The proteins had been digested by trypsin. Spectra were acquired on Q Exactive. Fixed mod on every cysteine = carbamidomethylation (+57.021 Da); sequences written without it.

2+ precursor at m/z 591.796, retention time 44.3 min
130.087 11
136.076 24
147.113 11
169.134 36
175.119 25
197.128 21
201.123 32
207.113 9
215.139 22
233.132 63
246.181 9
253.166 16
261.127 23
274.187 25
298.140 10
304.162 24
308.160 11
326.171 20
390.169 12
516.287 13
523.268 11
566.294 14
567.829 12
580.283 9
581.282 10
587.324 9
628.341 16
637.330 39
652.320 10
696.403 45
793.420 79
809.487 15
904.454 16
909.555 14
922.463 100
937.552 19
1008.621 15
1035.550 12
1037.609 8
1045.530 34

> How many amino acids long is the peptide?
10 residues long.

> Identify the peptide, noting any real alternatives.
#1 M[Oxidation]IEGVAYEVR | firm

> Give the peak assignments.
Imm-Y (136.076), y1 (175.119), b2-CH4SO (197.128), a2 (233.132), b2 (261.127), y2 (274.187), b3-CH4SO (326.171), b3 (390.169), y4 (566.294), y5 (637.330), y7 (793.420), y8-H2O (904.454), y8 (922.463), y9 (1035.550)

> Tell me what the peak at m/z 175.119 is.
The signal at m/z 175.119 is annotated y1: the last residue (R), charge 1+.